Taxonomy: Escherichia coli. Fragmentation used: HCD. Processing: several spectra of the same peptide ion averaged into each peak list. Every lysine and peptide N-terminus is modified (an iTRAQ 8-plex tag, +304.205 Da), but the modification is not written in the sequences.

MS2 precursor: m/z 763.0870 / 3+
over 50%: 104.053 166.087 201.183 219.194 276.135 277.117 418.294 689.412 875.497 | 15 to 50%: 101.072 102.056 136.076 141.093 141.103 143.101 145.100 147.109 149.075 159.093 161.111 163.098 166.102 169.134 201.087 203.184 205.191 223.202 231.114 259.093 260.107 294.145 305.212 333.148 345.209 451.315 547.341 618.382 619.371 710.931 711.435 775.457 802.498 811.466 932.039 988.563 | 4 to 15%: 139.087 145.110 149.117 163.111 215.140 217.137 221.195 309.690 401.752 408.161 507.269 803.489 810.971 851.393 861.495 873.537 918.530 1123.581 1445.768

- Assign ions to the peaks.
  166.087	y1+ +F
294.145	y2+ +Q
418.294	b1+ +I
547.341	b2+ +E
618.382	b3+ +A
689.412	b4+ +A
802.498	b5+ +L
873.537	b6+ +A
988.563	b7+ +D
710.931	b8++ +K
775.457	b9++ +E
810.971	b10++ +A
875.497	b11++ +E
932.039	b12++ +L
276.135	y2-H2O+
277.117	y2-NH3+
408.161	y3-NH3+
619.371	ADK internal
101.072	imm(Q)
102.056	imm(E)
104.053	imm(M)
305.212	tag ion
711.435	b8++ isotope
803.489	b5+ isotope
811.466	b10++ isotope

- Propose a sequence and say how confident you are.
  * IEAALADKEAELMQF (0.99)